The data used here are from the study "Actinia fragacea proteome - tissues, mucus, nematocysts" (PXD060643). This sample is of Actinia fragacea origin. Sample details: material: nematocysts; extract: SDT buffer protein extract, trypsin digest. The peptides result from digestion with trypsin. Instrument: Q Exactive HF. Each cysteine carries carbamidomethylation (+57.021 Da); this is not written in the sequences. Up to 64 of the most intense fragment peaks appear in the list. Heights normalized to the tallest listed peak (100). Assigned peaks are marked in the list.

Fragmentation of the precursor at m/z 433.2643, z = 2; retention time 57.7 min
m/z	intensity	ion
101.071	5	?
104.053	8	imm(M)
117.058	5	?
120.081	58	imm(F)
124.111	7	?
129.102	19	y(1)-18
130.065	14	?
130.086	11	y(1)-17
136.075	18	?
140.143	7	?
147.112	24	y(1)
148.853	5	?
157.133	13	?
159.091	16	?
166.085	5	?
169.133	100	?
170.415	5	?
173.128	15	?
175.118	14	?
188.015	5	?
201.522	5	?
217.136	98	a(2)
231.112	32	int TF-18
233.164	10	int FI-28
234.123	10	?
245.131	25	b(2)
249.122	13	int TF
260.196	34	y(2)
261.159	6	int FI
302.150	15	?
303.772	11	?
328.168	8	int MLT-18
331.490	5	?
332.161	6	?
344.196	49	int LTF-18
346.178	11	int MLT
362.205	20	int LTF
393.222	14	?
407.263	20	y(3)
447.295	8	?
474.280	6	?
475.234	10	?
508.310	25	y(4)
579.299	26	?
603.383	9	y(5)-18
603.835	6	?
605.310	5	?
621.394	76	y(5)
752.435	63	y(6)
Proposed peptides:
1. IMLTFIK 99%
Modified residues: none; Cleavages seen: 6 of 6; Protein match: Uncharacterized protein LOC116307005 (LOC116307005, A0A6P8J4T9); Position in protein: 389-395; Precursor neutral mass: 864.514 Da; Order not shown by the fragments: none